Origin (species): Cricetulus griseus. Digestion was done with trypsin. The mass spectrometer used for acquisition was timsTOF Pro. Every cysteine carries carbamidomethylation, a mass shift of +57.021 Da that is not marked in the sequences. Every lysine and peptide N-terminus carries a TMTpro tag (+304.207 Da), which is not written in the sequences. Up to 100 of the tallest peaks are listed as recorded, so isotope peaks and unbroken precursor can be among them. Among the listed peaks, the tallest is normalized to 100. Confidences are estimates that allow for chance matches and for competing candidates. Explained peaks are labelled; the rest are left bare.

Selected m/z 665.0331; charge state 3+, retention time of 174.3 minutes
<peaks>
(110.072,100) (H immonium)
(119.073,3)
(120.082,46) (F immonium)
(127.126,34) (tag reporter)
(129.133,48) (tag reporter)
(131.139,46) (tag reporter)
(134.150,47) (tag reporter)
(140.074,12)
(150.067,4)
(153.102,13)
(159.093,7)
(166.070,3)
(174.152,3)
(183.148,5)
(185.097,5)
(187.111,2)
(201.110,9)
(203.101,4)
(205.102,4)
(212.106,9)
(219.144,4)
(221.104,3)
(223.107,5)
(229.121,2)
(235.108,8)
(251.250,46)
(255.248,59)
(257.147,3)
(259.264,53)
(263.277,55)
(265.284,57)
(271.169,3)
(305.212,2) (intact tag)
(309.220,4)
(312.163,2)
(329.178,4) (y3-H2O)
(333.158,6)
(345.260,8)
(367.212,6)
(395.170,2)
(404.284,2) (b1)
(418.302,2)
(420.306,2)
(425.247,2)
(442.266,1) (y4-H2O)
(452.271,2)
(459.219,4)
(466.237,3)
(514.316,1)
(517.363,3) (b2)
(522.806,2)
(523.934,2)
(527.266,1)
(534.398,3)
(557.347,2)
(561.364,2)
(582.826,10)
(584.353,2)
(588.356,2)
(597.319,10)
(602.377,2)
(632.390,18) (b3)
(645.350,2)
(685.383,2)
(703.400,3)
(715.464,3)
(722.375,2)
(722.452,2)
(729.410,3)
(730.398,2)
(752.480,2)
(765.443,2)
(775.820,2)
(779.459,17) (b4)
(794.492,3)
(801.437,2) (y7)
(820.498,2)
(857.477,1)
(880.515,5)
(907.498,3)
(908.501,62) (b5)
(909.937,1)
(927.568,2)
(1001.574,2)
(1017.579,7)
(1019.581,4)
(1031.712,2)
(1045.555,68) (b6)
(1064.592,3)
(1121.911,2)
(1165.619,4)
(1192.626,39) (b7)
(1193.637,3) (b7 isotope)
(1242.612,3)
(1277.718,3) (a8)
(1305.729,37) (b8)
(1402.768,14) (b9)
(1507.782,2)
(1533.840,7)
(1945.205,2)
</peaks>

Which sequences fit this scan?
VLDFEHFLPMLQTV (99%)

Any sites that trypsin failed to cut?
None present.

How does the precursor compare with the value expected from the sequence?
Expected m/z 665.0311; deviation +3.0 ppm.

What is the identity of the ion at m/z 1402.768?
The annotation at m/z 1402.768 is b9, which stands for the first 9 residues (VLDFEHFLP), charge 1+.